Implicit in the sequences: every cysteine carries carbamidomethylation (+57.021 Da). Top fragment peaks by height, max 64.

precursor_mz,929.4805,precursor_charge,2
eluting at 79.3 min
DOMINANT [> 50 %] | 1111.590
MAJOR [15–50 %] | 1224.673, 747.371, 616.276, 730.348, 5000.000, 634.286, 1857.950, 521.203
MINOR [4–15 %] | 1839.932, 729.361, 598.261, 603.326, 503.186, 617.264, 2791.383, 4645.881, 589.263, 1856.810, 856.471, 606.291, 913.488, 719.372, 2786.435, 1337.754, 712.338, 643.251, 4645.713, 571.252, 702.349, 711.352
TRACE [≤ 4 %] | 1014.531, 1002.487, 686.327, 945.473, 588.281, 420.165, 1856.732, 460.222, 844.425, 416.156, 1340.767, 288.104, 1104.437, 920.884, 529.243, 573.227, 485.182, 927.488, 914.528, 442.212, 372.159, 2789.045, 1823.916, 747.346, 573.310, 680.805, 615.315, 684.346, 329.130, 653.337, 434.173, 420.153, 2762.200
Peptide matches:
* SSMNTILPTGPGVWELR [firm]
Mods: none
Molecular formula: C82H132N22O25S
Monoisotopic mass: 1856.9455 Da
Precursor error: +0.5 ppm
Bonds covered: 8 of 16
Neutral mass: 1856.946 Da
Ion assignments:
ion	m/z
y10	1111.59
y11	1224.67
b7	747.37
b6-H2O	616.28
b7-NH3	730.35
b6	634.29
p	1857.95
b5	521.20
b7-H2O	729.36
y4	603.33
b5-H2O	503.19
b6-NH3	617.26
y7	856.47
a6	606.29
y8	913.49
a7	719.37
y12	1337.75
y9	1014.53
b10	1002.49
b9	945.47
internal-MNTI	460.22
b8	844.43
b3-H2O	288.10
internal-SMNT	434.17
b4	420.15

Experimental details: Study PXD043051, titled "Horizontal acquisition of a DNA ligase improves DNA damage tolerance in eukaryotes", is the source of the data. Sample: Adineta vaga. Recorded for this sample: material: whole animal soluble protein extract. Cleaved with trypsin. Source instrument: timsTOF Pro.